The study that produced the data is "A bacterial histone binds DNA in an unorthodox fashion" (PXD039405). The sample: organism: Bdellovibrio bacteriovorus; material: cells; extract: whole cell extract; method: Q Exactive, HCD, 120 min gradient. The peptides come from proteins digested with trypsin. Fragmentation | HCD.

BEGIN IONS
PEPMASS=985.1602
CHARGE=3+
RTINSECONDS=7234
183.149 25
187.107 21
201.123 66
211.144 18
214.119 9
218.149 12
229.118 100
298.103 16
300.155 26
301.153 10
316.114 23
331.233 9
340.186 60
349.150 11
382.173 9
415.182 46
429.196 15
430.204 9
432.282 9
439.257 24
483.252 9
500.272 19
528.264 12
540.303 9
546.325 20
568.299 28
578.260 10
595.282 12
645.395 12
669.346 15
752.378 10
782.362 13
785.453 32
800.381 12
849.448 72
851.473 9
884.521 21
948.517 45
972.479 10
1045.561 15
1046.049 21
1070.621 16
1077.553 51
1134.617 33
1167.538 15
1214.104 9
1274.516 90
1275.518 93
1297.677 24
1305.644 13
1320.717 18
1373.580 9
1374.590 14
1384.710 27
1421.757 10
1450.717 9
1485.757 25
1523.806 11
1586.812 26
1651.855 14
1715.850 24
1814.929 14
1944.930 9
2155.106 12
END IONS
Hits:
#1 VEADLNGTPIEVETTSYK(cm)VGM(ox)VNTLAK - moderate, 75%
Precursor neutral mass: 2952.459 Da
Fragment annotation: y2 (218.15); y3 (331.23); y4 (432.28); y5 (546.33); y6 (645.40); y8 (849.45); y9 (948.52); y10 (1134.62); y11 (1297.68); y12 (1384.71); y13 (1485.76); y14 (1586.81); y15 (1715.85); y16 (1814.93); y17++ (972.48); y19++ (1077.55); b2 (229.12); b3 (300.16); b4 (415.18); b5 (528.26); b8 (800.38); y8-CH4SO (785.45); y9-CH4SO (884.52); y10-CH4SO (1070.62); y12-CH4SO (1320.72); y13-CH4SO (1421.76); y15-CH4SO (1651.86); b8-H2O (782.36); b14-H2O (1450.72); a2 (201.12); a5 (500.27); PI-CO internal (183.15); PI internal (211.14); VN internal (214.12); EAD-H2O internal (298.10); EAD internal (316.11); PIE internal (340.19); EADL internal (429.20); PIEV internal (439.26); PIEVE internal (568.30); PIEVET internal (669.35)